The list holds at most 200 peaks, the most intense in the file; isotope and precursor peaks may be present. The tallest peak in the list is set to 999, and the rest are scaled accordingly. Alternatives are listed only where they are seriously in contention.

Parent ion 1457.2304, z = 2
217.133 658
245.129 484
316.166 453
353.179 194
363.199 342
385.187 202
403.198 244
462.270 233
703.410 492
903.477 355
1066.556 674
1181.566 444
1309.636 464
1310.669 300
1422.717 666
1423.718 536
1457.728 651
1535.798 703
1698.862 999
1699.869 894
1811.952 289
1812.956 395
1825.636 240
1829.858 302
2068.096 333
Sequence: NTPFASNNQQLYLLQDYAELQVSTR
ID confidence: 0.99
Mods: none
Chemical formula: C128H197N35O43
Matched intensity: 86%
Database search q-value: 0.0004
Protein's organism: Chlamydomonas reinhardtii
Precursor neutral mass: 2912.446 Da
Order not fixed by the main ion series: N1-N8, A18-E19, L20-Q21, S23-R25
What each peak is: 363.199 (y3), 462.270 (y4), 703.410 (y6), 903.477 (y8), 1066.556 (y9), 1181.566 (y10), 1309.636 (y11), 1422.717 (y12), 1535.798 (y13), 1698.862 (y14), 1811.952 (y15), 2068.096 (y17), 1829.858 (b16-H2O), 217.133 (int. PF-CO), 245.129 (int. PF), 316.166 (int. PFA), 403.198 (int. PFAS), 1423.718 (y12 isotope), 1699.869 (y14 isotope), 1812.956 (y15 isotope)

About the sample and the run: The analysed material came from Chlamydomonas reinhardtii. Conditions of this sample: strain: M32; genotype: wild type; material: isolated cilia. enzyme=trypsin. The peptide ions were fragmented by HCD; the mass spectrometer was Q Exactive HF.